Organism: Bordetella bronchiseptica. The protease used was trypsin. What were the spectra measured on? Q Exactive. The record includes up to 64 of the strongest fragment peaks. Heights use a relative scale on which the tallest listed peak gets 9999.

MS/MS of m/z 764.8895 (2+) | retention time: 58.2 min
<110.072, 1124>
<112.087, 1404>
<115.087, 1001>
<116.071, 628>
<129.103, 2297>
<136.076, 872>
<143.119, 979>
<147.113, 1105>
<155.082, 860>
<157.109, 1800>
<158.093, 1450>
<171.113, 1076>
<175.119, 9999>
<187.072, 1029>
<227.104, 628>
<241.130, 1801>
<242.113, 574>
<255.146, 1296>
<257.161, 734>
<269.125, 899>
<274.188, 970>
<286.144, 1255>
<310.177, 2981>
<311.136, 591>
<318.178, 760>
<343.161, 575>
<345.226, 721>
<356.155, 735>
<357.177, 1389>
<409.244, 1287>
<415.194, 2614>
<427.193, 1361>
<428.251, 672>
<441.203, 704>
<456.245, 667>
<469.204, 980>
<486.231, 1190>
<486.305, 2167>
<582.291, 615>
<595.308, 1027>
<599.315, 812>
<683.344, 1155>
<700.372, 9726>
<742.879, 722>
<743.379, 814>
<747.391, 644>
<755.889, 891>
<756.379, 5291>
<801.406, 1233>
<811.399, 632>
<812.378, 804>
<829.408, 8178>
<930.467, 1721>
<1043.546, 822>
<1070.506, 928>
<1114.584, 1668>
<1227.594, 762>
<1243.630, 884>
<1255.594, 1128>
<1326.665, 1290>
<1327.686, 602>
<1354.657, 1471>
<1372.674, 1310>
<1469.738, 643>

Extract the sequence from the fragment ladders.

The neutral mass of the precursor (m/z 764.8895, 2+) is 1527.764 Da.

Starting from water plus a proton (19.018), the y series reads from the C-terminus:
y1 175.119: +156.101 = R
y2 274.188: +99.069 = V
y3 345.226: +71.038 = A
y? 930.467: +585.241 = an unread stretch
y? 1043.546: +113.079 = L/I
y? 1114.584: +71.038 = A
y? 1243.630: +129.046 = E
y? 1372.674: +129.044 = E
End of the y ladder to MH+: 156.10 = R

The b series goes from the N-terminus, and its starting value is a proton (1.007):
b? 415.194: +414.187 = an unread stretch
b? 486.231: +71.037 = A
b? 599.315: +113.084 = L/I
b? 700.372: +101.057 = T
b? 829.408: +129.036 = E
b? 1070.506: +241.098 = an unread stretch
b? 1255.594: +185.088 = a gap that may be A + N, or G + Q (this step gives no order)
b? 1354.657: +99.063 = V
From the last b ion to the whole peptide (MH+, less water): 156.10 = R

Joining the ladders at b 1070.506 and y 345.226: 114.05 = N

Reading, N- to C-terminus: REEALTE{241.098}NAVR (unresolved stretches are given as masses). L = Leu or Ile.

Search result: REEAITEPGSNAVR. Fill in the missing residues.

241.098 Da is PGS, whose residues add up to 241.106.
Its calculated mass is 1527.764 Da, and the precursor gives 1527.764.

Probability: 99%
Peak identities: {"175.119": "y1 +R", "274.188": "y2 +V", "345.226": "y3 +A", "930.467": "y9", "1043.546": "y10 +I", "1114.584": "y11 +A", "1243.630": "y12 +E", "1372.674": "y13 +E", "415.194": "b3 +REE", "486.231": "b4 +A", "599.315": "b5 +I", "700.372": "b6 +T", "829.408": "b7 +E", "1070.506": "b10 +PGS", "1255.594": "b12 +NA", "1354.657": "b13 +V", "157.109": "y1-H2O", "158.093": "y1-NH3", "257.161": "y2-NH3", "269.125": "b2-NH3", "469.204": "b4-NH3", "582.291": "b5-NH3", "683.344": "b6-NH3", "811.399": "b7-H2O", "812.378": "b7-NH3", "801.406": "a7", "1227.594": "a12", "1326.665": "a13", "755.889": "parent-H2O++", "756.379": "parent-NH3++", "143.119": "int(AV-CO)", "155.082": "int(PG)", "171.113": "int(AV)", "227.104": "int(EP)", "242.113": "int(PGS)", "356.155": "int(PGSN)", "427.193": "int(PGSNA)", "112.087": "R-NH3 immonium"}